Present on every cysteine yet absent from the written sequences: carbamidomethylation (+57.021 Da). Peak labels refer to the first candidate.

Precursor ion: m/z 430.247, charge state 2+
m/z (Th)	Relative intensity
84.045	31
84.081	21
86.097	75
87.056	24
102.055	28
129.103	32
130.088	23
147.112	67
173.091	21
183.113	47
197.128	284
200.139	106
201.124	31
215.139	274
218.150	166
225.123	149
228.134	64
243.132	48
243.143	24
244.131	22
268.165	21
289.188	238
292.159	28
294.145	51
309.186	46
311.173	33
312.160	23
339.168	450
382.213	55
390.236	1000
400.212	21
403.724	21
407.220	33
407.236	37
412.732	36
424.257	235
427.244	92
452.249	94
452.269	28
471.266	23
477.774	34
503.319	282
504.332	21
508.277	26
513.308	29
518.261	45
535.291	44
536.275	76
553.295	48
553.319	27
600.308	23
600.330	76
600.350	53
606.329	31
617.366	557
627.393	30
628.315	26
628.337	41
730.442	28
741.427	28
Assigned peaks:
  147.11 y1
  218.15 y2
  289.19 y3
  390.24 y4
  503.32 y5
  617.37 y6
  309.19 y6++
  730.44 y7
  243.13 b2
  129.10 y1-H2O
  130.09 y1-NH3
  200.14 y2-H2O
  201.12 y2-NH3
  600.33 y6-NH3
  225.12 b2-H2O
  339.17 b3-H2O
  452.25 b4-H2O
  553.30 b5-H2O
  102.06 a1
  215.14 a2
  173.09 int TA
  228.13 int LN
  244.13 int TAA
  84.05 immonium E-H2O
  84.08 immonium K-NH3
  86.10 immonium L/I
  87.06 immonium N
Best match: ELNITAAK
Reliability: firm
PTMs: none
Formula: C37H66N10O13
Calculated mass: 858.4811 Da
Share of listed intensity explained: 71%
Backbone bonds with an ion: 7 of 7
Protein match: Small ribosomal subunit protein eS7 (RPS7, P62081)
Precursor neutral mass: 858.479 Da

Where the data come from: This one is from Homo sapiens. Experimental condition: strain: 201B7 induced pluripotent stem cell line (passage 32); material: cell lysate tryptic digest. The sample was digested using trypsin. Acquisition instrument: TripleTOF 5600.